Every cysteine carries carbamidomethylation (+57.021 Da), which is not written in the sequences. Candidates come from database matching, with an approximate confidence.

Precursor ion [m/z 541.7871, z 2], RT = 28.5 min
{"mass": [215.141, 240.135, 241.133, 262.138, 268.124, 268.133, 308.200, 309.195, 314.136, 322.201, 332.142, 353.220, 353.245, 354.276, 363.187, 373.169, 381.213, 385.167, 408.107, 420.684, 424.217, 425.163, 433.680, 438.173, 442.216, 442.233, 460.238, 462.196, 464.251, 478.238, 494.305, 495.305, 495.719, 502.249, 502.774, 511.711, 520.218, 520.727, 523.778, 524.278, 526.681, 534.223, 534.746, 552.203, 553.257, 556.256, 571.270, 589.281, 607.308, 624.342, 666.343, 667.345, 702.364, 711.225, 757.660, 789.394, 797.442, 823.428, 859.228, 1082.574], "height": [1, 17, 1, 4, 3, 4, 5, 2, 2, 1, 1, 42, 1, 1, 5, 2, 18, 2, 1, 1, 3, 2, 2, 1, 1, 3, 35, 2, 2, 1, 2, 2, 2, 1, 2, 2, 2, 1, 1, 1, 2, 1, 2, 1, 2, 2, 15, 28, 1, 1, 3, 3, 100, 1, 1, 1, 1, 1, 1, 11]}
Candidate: GD[-18.0106]LLIEPTDK
How sure: highly likely, 85%
Alternative assignments: something unlisted [less likely, 15%]
PTMs: dehydration on D2; Precursor mass error: -5.4 ppm; Intensity explained: 78%; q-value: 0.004; From protein: TonB-dependent receptor (CCNA_01042, A0A0H3C705); Order taken from the database: G1-L3, D9-K10
Annotation:
702.364 y(6)
353.220 a(4)
460.238 y(4)
589.281 y(5)
381.213 b(4)
240.135 a(3)
571.270 y(5)-H2O
1082.574 precursor
363.187 y(3)
262.138 y(2)
268.133 b(3)
442.233 y(4)-H2O
314.136 internal PTD
797.442 y(7)-H2O

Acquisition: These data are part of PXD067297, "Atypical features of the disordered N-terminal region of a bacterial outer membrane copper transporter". organism=Caulobacter vibrioides NA1000. Conditions of this sample: strain: NA1000; medium: PYE. The proteins underwent trypsin digestion. The mass spectrometer used for acquisition was timsTOF Pro.